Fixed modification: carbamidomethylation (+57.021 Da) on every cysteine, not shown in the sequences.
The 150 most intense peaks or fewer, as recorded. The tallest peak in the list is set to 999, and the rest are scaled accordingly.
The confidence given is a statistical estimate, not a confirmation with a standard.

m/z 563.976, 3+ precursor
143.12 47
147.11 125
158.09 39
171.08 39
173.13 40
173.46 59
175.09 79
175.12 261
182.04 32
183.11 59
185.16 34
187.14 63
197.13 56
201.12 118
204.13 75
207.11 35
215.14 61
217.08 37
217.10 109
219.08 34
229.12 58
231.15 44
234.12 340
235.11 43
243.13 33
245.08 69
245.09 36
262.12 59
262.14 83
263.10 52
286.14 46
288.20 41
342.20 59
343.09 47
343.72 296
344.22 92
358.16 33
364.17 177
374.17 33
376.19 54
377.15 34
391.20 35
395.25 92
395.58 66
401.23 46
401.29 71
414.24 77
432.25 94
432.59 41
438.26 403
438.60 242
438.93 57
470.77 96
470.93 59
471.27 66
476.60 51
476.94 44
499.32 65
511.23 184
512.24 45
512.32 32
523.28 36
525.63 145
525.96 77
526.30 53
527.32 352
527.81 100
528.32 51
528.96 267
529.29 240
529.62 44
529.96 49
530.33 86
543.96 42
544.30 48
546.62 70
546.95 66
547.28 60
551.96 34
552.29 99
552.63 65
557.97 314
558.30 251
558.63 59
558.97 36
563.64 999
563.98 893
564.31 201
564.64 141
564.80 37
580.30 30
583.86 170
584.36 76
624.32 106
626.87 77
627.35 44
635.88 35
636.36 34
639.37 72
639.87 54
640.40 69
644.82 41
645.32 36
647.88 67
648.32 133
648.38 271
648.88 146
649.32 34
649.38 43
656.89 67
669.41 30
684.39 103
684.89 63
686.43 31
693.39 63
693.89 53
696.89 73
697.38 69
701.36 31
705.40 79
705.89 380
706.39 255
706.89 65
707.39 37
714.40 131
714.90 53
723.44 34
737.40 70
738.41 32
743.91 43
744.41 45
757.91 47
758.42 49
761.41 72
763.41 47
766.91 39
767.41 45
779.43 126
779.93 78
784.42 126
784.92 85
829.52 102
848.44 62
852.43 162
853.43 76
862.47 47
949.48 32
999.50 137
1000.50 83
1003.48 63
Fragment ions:
y1	147.11
y2	262.14
y4	432.25
y5	547.28
y6	648.32
y7	761.41
y8	848.44
y9	949.48
b4	414.24
b5	527.32
b6	640.40
y14-H2O²⁺	743.91
b7-H2O	723.44
b14-H2O²⁺	705.89
b15-H2O²⁺	763.41
a5	499.32
int. GDI	286.14
int. DII	342.20
b5 isotope	528.32
y6 isotope	649.32
b14-H2O²⁺ isotope	706.39
b14-H2O²⁺ 2nd isotope	706.89
b14-H2O²⁺ 3rd isotope	707.39
y14-H2O²⁺ isotope	744.41
Rank 1: KGDIIITTSLTDGIDK
ID confidence: good
Elemental formula: C73H128N18O27 | Calculated mass: 1688.9196 Da | Backbone bonds with an ion: 11 of 15 | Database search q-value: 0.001 | Source protein: inorganic diphosphatase (HMPREF0397_1038, D5RCV3) | Position in protein: 180-195 | Taxon: Fusobacterium nucleatum | Precursor neutral mass: 1688.906 Da | Residues the ladder does not order: K1-I4, G13-I14
Likely interfering peptide: NFDEIIRDREIIR (3+), giving y1 175.12, b2 262.12, y2 288.20, b3 377.15, y3 401.29, y4 530.33, y5 686.43, b8 1003.48

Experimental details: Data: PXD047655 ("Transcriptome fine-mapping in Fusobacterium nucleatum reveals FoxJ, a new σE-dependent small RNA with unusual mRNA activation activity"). Biological source: Fusobacterium nucleatum subsp. nucleatum ATCC 23726. Experimental condition: strain: ATCC 23726; material: cells; genome: NZ_CP028109.1. Protease: trypsin. The instrument was Orbitrap Fusion, and the fragmentation method was HCD.